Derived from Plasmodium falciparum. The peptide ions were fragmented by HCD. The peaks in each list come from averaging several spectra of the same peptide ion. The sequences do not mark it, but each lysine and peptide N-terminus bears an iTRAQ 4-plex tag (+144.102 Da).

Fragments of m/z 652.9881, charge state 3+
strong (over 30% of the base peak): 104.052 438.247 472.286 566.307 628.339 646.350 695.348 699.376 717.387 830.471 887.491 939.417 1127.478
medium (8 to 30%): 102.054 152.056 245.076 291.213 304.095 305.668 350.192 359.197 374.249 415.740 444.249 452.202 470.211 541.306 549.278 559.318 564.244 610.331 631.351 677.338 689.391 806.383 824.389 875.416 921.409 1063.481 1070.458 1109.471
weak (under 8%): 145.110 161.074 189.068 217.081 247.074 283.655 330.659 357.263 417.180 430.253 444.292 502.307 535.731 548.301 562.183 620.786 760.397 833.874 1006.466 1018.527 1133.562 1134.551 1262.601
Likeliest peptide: DVLSSALGMDEEQM[Oxidation]K, confident, 99%
Mods: oxidation on M14 | Elemental formula: C75[13C]6H137N19[15N]2O30S2 | Calculated mass: 1955.9424 Da | Bond coverage: 12 of 14
Annotated peaks: 717.387 [b6], 887.491 [b8], 699.376 [b6-H2O], 939.417 [y6], 1127.478 [y8], 830.471 [b7], 628.339 [b5-H2O], 646.350 [b5], 438.247 [y2], 695.348 [y4], 104.052 [immonium M], 566.307 [y3], 472.286 [b3], 824.389 [y5], 291.213 [y1], 245.076 [int. DE], 875.416 [y6-CH4SO], 921.409 [y6-H2O], 1063.481 [y8-CH4SO], 1070.458 [y7], 549.278 [y3-NH3], 631.351 [y4-CH4SO], 304.095 [int. GMD], 359.197 [int. LSSA], 559.318 [b4], 1109.471 [y8-H2O], 806.383 [y5-H2O], 564.244 [y8++], 470.211 [y6++], 677.338 [y4-H2O], 689.391 [a6], 102.054 [immonium E], 374.249 [y2-CH4SO], 541.306 [b4-H2O], 417.180 [int. LGMD], 1133.562 [b10], 161.074 [int. GM-CO], 283.655 [y3++], 247.074 [int. MD], 760.397 [y5-CH4SO], 1018.527 [b9], 217.081 [int. DE-CO], 620.786 [y9++], 502.307 [y3-CH4SO], 444.292 [a3], 548.301 [y3-H2O], 1134.551 [b10 iso1], 1006.466 [y7-CH4SO], 1262.601 [b11], 189.068 [int. GM], 145.110 [cleaved tag], 535.731 [y7++]